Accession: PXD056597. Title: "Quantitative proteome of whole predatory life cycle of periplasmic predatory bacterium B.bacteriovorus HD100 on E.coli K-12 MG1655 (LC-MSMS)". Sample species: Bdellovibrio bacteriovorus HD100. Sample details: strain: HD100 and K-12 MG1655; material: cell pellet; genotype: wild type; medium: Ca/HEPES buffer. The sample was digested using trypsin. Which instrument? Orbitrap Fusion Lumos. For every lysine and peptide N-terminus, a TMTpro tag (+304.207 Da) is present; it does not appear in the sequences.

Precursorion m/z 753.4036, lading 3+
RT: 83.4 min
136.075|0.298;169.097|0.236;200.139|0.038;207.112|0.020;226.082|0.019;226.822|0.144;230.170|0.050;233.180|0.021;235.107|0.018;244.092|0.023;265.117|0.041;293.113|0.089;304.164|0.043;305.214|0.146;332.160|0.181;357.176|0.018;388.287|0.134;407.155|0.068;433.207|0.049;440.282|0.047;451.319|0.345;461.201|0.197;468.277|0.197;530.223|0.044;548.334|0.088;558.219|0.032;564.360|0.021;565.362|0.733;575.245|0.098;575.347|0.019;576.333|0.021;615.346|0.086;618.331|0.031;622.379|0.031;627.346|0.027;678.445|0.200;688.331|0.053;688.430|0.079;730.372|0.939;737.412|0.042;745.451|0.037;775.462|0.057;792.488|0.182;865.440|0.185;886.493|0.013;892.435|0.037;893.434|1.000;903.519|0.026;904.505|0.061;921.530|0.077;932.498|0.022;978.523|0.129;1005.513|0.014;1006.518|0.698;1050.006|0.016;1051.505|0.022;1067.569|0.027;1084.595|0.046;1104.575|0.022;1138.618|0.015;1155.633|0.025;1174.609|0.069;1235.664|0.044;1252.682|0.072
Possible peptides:
1. YFDYIPAYENLNK [0.99]
Modifications: only the fixed ones
Monoisotopic mass: 2257.1916 Da
Mass error: -1.2 ppm
Bonds covered: 12 of 12
Source protein: Cytochrome c oxidase subunit 1 (ctaD, Q6MR14)
Species: Bdellovibrio bacteriovorus
Order not shown by the fragments: none
Identified fragments:
- 136.075: Imm-Y
- 169.097: int(PA)
- 207.112: int(AY-CO)
- 226.082: int(EN-H2O)
- 235.107: int(AY)
- 244.092: int(EN)
- 265.117: int(YE-CO)
- 293.113: int(YE)
- 305.214: tag ion
- 332.160: int(PAY)
- 357.176: int(ENL)
- 407.155: int(YEN)
- 440.282: a1
- 451.319: y1
- 461.201: int(PAYE)
- 468.277: b1
- 548.334: y2-NH3
- 565.362: y2
- 575.245: int(PAYEN)
- 615.346: b2
- 618.331: y8-NH3 2+
- 678.445: y3
- 688.331: int(PAYENL)
- 730.372: b3
- 775.462: y4-NH3
- 792.488: y4
- 865.440: a4
- 893.434: b4
- 903.519: y5-H2O
- 904.505: y5-NH3
- 921.530: y5
- 978.523: a5
- 1006.518: b5
- 1067.569: y6-NH3
- 1084.595: y6
- 1155.633: y7
- 1174.609: b7
- 1235.664: y8-NH3
- 1252.682: y8
Probably co-isolated: IAAQGPFDGVFIDGNK (3+), giving y3 622.379, b4 688.430, y4 737.412, b5 745.451